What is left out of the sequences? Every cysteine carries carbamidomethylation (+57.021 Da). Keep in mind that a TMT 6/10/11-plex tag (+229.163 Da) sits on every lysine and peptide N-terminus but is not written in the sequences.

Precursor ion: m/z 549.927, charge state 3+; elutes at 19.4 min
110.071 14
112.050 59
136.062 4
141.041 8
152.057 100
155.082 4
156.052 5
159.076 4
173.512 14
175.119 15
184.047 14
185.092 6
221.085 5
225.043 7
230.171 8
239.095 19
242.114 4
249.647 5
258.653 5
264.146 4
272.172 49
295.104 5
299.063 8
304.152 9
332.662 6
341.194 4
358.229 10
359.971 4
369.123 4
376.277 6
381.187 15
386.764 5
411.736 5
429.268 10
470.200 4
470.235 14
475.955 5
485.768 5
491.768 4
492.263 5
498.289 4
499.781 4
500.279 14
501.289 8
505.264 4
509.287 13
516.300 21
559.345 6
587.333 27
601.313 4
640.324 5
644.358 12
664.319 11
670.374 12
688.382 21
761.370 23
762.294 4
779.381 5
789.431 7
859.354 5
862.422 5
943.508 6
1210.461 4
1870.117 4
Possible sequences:
- QASATTPGHES[Phospho]PR [near certain, 99%]
Matched intensity: 44%
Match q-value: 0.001
Neutral mass: 1646.759 Da
Peaks accounted for:
imm. H: 110.071
int(PG): 155.082
int(AS): 159.076
y1: 175.119
tag ion: 230.171
y2: 272.172
y5-H3PO4++: 304.152
y6-H3PO4++: 332.662
y3-H3PO4: 341.194
b1: 358.229
y7-H3PO4++: 381.187
b2: 429.268
y4-H3PO4: 470.235
b3-H2O: 498.289
b3: 516.300
b4: 587.333
y6-H3PO4: 664.319
b5-H2O: 670.374
b5: 688.382
y7-H3PO4: 761.370
y6: 762.294
b6: 789.431
y7: 859.354
y8-H3PO4: 862.422
b8: 943.508

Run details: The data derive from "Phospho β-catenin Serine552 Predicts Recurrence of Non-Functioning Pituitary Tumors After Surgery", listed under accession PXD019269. organism=Homo sapiens. Phosphoproteomic comparison of non-functioning pituitary neuroendocrine tumours grouped as non-invasive/non-recurrent, invasive and recurrent, aiming to find phosphorylation markers of recurrence after surgery. Tumour lysates were pooled per subgroup, TMT 4-plex labelled, combined, fractionated into 12 fractions and each fraction run in duplicate. Sample conditions: material: pituitary tumour tissue; clinical group: non-functioning pituitary tumour; extract: TiO2 phosphopeptide enrichment; tmt channels: non-invasive/non-recurrent (126), invasive (127, 129), recurrent (130); fraction: bRPLC fraction 3. The proteins were cleaved with trypsin. Instrument and fragmentation method: LTQ Orbitrap, HCD.